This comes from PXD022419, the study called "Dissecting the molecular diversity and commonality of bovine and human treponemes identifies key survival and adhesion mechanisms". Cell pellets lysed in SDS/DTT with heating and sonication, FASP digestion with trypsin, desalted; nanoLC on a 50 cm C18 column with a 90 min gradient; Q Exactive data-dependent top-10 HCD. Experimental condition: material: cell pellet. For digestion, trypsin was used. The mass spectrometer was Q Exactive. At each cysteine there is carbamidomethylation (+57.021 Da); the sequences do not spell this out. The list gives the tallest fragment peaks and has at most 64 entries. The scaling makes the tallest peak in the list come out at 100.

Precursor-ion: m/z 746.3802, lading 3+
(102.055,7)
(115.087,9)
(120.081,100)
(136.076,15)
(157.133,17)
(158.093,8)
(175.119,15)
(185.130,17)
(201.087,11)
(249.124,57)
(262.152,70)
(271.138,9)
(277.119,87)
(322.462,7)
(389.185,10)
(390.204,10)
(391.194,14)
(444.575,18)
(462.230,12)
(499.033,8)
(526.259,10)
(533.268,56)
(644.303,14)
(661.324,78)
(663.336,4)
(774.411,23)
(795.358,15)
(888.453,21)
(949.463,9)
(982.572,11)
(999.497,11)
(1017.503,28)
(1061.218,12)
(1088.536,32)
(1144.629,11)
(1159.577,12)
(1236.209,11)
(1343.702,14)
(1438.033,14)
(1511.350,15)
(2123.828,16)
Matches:
1) FELAYNGVAIAAENLQAAESR	0.99
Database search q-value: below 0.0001
Observed mass: 2236.119 Da
Order taken from the database: F1-E2, A4-G7, A9-I10
Explained peaks:
(102.055,7) [imm. E]
(115.087,9) [unassigned]
(120.081,100) [imm. F]
(136.076,15) [imm. Y]
(157.133,17) [int. LA-CO]
(158.093,8) [y1-NH3]
(175.119,15) [y1]
(185.130,17) [int. LA]
(201.087,11) [int. AE]
(249.124,57) [a2]
(262.152,70) [y2]
(271.138,9) [unassigned]
(277.119,87) [b2]
(322.462,7) [unassigned]
(389.185,10) [unassigned]
(390.204,10) [b3]
(391.194,14) [y3]
(444.575,18) [unassigned]
(462.230,12) [y4]
(499.033,8) [unassigned]
(526.259,10) [unassigned]
(533.268,56) [y5]
(644.303,14) [y6-NH3]
(661.324,78) [y6]
(663.336,4) [y13-H2O 2+]
(774.411,23) [y7]
(795.358,15) [b7]
(888.453,21) [y8]
(949.463,9) [unassigned]
(982.572,11) [unassigned]
(999.497,11) [y9-H2O]
(1017.503,28) [y9]
(1061.218,12) [unassigned]
(1088.536,32) [y10]
(1144.629,11) [unassigned]
(1159.577,12) [y11]
(1236.209,11) [unassigned]
(1343.702,14) [y13]
(1438.033,14) [unassigned]
(1511.350,15) [unassigned]
(2123.828,16) [unassigned]